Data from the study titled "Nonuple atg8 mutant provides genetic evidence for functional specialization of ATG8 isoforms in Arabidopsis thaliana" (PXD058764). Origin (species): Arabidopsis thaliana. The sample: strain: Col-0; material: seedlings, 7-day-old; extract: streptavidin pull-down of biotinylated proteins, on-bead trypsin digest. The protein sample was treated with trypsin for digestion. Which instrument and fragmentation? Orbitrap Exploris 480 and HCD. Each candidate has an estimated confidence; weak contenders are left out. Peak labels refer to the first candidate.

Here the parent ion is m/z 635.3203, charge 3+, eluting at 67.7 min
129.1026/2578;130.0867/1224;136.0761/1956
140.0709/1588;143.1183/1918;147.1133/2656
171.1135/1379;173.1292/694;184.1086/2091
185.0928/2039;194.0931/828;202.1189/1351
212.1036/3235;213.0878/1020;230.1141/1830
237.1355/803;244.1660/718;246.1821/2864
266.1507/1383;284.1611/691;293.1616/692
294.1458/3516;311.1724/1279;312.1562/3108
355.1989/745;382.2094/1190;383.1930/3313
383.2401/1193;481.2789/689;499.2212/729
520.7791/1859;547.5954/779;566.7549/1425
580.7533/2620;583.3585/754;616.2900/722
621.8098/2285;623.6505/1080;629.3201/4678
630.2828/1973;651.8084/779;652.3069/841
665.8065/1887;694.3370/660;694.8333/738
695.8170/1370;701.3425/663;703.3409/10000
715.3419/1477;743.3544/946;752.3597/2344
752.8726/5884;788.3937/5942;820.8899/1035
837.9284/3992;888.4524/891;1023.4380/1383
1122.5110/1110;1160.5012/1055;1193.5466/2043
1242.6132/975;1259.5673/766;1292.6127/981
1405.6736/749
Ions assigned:
ion	m/z
y1	147.1133
y2	246.1821
y3	383.2401
y5	583.3585
y9^2	520.7791
y11	1242.6132
y11^2	621.8098
y12	1405.6736
y12^2	703.3409
y13^2	752.8726
y14^2	788.3937
y15^2	837.9284
y16^2	888.4524
b2	230.1141
y1-H2O	129.1026
y1-NH3	130.0867
y12-H2O^2	694.3370
y12-NH3^2	694.8333
b2-H2O	212.1036
b2-NH3	213.0878
b3-H2O	311.1724
b3-NH3	312.1562
b4-H2O	382.2094
b4-NH3	383.1930
b5-H2O	481.2789
b12-H2O^2	652.3069
b13-H2O^2	695.8170
b14-H2O^2	752.3597
b15-H2O^2	820.8899
a2	202.1189
prec-H2O^3	629.3201
internal-VA-CO	143.1183
internal-VA	171.1135
internal-HV	237.1355
imm Y	136.0761
Best hit: QTVAVYSDADRDSLHVK (prob. 99%)
PTMs: none; Error: -2.4 ppm; Bond coverage: 11 of 16; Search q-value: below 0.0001; Peptide ends: one end was not made by the enzyme; Order not fixed by the main ion series: S7-D8, A9-D12, S13-L14